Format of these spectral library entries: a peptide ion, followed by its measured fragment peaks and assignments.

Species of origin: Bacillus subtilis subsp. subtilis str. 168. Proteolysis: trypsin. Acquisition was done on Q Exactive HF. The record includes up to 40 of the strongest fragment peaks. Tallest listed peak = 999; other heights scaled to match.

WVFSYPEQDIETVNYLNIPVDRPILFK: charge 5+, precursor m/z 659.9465
102.055 130 imm(E)
120.081 209 imm(F)
129.102 109 y1-H2O
136.076 999 imm(Y)
147.113 186 y1
159.092 215 imm(W)
173.129 130 internal-TV-CO
200.139 286 internal-LN-CO
201.123 264 internal-TV
213.087 87
214.119 103 internal-VN
227.103 211 internal-PE
228.134 230 internal-LN
229.118 88 internal-DI
241.133 111
244.093 88 internal-QD
250.118 134 internal-NY-CO
258.160 410 a2
278.113 160 internal-NY
286.155 332 b2
294.181 126 y2
312.155 119 internal-PVD
355.161 121 internal-PEQ
391.198 125 internal-NYL
433.224 89 b3
470.188 263 internal-PEQD
518.240 84
542.829 963 y9++
599.372 116 y10++
656.393 411 y11++
665.308 244 b5-H2O
683.319 188 b5
712.935 373 y12++
773.504 85 y6
794.467 168 y13++
851.488 321 y14++
851.989 415 y14++ iso1
1016.068 106 y17++
1084.651 433 y9
1152.498 115 b9
Est. probability: 99%

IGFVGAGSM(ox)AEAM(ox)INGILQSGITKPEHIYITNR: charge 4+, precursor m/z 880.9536
120.081 999 imm(F)
129.102 304
136.076 164 imm(Y)
171.113 186 b2
173.129 161
175.119 112 y1
201.123 125
219.149 163
230.150 181 internal-TK
242.150 132 internal-LQ
273.160 141
285.156 159 internal-ING
304.166 116 internal-GFV
318.181 751 b3
389.255 362 a4
390.210 126 y3
417.249 361 b4
432.224 138
517.313 128 a6
545.308 233 b6
666.358 189 y5
769.852 252
771.425 245 y13++
814.941 414 y14++
865.208 115
865.457 181
870.460 136 y15-NH3++
876.699 248 p-NH3++++
876.952 280 p-NH3++++ iso1
878.971 304 y15++
935.513 630 y16++
992.836 174 y27+++
1020.566 231 y18++
1035.523 269 y29+++
1035.857 594 y29+++ iso1
1077.588 386 y19++
1107.513 160 b12
1134.130 162 y20++
1142.595 627 y9
1254.551 196 b13
Est. probability: 99%